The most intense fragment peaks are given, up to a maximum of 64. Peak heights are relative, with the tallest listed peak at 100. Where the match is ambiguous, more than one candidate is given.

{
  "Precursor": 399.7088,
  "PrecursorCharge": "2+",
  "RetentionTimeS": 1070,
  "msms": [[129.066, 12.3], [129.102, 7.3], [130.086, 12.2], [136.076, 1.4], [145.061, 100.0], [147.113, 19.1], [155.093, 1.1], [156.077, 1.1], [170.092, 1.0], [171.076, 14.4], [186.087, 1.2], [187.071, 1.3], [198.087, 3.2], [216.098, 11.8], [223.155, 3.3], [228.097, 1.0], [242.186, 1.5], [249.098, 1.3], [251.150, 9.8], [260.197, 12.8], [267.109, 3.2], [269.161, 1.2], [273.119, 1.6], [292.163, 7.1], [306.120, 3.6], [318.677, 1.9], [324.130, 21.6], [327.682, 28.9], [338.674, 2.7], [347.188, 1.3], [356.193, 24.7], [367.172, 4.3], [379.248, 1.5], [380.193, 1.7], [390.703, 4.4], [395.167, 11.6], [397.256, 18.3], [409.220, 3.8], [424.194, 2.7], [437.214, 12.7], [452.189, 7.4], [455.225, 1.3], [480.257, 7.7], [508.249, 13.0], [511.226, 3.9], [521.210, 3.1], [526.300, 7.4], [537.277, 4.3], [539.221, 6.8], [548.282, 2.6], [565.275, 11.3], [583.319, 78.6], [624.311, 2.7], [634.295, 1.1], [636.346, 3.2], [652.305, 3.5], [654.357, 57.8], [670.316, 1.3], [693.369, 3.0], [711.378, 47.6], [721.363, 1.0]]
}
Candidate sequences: {"SQEGHLK": "toss-up", "SQGEHLK": "toss-up"}
The peaks leave doubt about the order of one residue pair.
Precursor neutral mass: 797.403 Da
Peaks accounted for (best match):
  129.102 y1-H2O
  130.086 y1-NH3
  147.113 y1
  187.071 internal EG
  198.087 b2-H2O
  216.098 b2
  223.155 internal HL-CO
  242.186 y2-H2O
  251.150 internal HL
  260.197 y2
  292.163 y5 2+
  306.120 internal EGH-H2O
  324.130 internal EGH
  347.188 y6-H2O 2+
  356.193 y6 2+
  379.248 y3-H2O
  390.703 precursor-H2O 2+
  397.256 y3
  437.214 internal EGHL
  452.189 internal QEGH
  511.226 a5
  521.210 b5-H2O
  539.221 b5
  583.319 y5
  624.311 a6
  634.295 b6-H2O
  652.305 b6
  693.369 y6-H2O
  711.378 y6

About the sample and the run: Experimental condition: strain: H9c2. Proteolysis: trypsin. Note that fragmentation was by HCD.